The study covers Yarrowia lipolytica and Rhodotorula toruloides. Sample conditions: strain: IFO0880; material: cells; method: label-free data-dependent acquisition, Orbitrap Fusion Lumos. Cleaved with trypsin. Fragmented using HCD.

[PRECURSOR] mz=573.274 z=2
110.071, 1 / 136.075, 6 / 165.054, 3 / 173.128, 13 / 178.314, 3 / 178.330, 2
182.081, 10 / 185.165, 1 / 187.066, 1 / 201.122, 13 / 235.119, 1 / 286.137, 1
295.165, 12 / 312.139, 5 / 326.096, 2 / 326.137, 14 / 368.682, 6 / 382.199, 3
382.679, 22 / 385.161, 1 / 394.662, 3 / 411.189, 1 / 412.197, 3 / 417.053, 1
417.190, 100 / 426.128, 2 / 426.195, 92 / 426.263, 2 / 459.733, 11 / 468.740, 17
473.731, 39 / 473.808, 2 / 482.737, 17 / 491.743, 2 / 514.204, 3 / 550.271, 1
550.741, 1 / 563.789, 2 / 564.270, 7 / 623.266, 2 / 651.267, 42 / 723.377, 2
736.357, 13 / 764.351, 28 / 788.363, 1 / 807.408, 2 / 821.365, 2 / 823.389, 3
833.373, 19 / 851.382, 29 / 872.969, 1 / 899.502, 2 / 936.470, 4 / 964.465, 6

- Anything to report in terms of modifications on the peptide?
  Yes, namely N-ethylmaleimide on C1.

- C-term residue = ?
  That is tyrosine (Y).

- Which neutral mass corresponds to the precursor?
  Using (m/z − 1.00728) × 2, the mass is 1144.533 Da.

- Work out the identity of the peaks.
  y1 +Y at 182.081, y2 +I at 295.165, y3 +S at 382.199, b2 +C[Nethylmaleimide]R at 385.161, b3 +E at 514.204, b4 +H at 651.267, b4²⁺ at 326.137, b5 +I at 764.351, b5²⁺ at 382.679, b6 +S at 851.382, b6²⁺ at 426.195, b7 +I at 964.465, b7²⁺ at 482.737, b6-H2O at 833.373, b6-H2O²⁺ at 417.190, b7-H2O²⁺ at 473.731, a5 at 736.357, a6 at 823.389, a7 at 936.470, precursor-H2O²⁺ at 564.270, IS-CO internal at 173.128, IS internal at 201.122, Imm-H at 110.071, Imm-Y at 136.075

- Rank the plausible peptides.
  C[Nethylmaleimide]REHISIY
Confidence: 99%

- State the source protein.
  RHTO0S16e04984g1_1 (RHTO0S_16e04984g, A0A061BEA5, Rhodotorula toruloides), residues 138 to 145; the same sequence is also encoded elsewhere (other genes: 2).

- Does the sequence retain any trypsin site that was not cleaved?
  1 altogether: after R2.

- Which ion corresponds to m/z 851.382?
  The peak at m/z 851.382 belongs to b6, i.e. the first 6 residues (CREHIS), charge 1+.

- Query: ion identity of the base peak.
  The peak at m/z 417.190 is the ion b6-H2O²⁺, which here means the first 6 residues (CREHIS), charge 2+ after loss of water.